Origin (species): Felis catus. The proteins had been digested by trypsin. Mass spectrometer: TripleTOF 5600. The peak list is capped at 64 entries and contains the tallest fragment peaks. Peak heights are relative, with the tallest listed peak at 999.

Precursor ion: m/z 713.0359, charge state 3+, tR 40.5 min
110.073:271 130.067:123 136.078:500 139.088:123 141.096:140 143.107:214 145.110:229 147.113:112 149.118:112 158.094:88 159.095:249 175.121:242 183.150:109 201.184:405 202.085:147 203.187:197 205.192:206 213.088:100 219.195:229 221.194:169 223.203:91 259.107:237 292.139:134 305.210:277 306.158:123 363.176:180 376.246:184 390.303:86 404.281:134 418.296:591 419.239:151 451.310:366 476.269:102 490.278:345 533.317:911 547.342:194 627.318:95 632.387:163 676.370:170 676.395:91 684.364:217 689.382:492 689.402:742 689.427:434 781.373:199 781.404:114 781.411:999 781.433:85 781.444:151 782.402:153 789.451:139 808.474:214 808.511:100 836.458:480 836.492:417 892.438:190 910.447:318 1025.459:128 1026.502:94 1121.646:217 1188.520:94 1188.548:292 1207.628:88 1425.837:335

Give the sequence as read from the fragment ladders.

Precursor: m/z 713.0359; charge: 3+; neutral mass: 2136.086 Da.

y series, C-terminal residue first, counted from water plus a proton (19.018):
y1 175.121: +156.103 = R
y2 306.158: +131.037 = M
y3 419.239: +113.081 = L/I
y4 490.278: +71.039 = A
y6 684.364: +194.086 = tentatively G + H, or P + P, order unknown
y7 781.411: +97.047 = P
y8 910.447: +129.036 = E
y10 1188.548: +278.101 = tentatively D + Y, or F + M, order unknown
The whole peptide (MH+) lies 948.55 above the last y ion, matching a gap, left open

b-ion series, N-terminus onward, starting at 1.007 (a proton):
b1 418.296: +417.289 = L/I with the terminal +304.21
b2 533.317: +115.021 = D
b3 632.387: +99.070 = V
b4 689.402: +57.015 = G

Across the two ladders, b 689.402 to the complement of y 1188.548: 260.15 = tentatively F + L/I, order unknown

That gives [iTRAQ8plex]-LDVG<260.15><278.101>EP<194.086>ALMR; these steps do not settle the rest. L is written for L/I.

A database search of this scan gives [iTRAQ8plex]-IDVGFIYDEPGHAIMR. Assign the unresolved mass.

260.15 Da is FI, whose residues add up to 260.152.
278.101 Da is YD, whose residues add up to 278.090.
194.086 Da is GH, whose residues add up to 194.080.
The peptide's calculated mass is 2136.098 Da.

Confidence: 99%
Marked peaks: imm(H) 110.073, imm(Y) 136.078, y1-NH3+ 158.094, y1+ 175.121, internal-PGH 292.139, cleaved tag 305.210, y2+ 306.158, internal-PGHA 363.176, a1+ 390.303, b1+ 418.296, y3+ 419.239, y4+ 490.278, b2+ 533.317, b3+ 632.387, y6+ 684.364, b4+ 689.402, y7+ 781.411, b5+ 836.492, y8-H2O+ 892.438, y8+ 910.447, y10+ 1188.548